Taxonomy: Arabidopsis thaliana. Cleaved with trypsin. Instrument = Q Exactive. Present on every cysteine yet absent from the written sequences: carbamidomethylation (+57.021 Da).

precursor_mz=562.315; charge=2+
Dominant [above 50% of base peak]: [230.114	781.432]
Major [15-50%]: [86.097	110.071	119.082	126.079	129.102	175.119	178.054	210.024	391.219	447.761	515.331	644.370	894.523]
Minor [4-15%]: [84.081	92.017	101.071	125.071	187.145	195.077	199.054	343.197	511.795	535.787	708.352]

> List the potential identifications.
TQIHEVLQR
ID confidence: confident, 99%

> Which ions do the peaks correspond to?
175.12 (y1) | 515.33 (y4) | 644.37 (y5) | 781.43 (y6) | 391.22 (y6^2) | 894.52 (y7) | 447.76 (y7^2) | 511.80 (y8^2) | 230.11 (b2) | 343.20 (b3) | 86.10 (Imm-L/I) | 101.07 (Imm-Q) | 110.07 (Imm-H)

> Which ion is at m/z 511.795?
It is y8^2 at m/z 511.795: the last 8 residues (QIHEVLQR), charge 2+.

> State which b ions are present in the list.
b2 and b3.

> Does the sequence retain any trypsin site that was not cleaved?
There are none.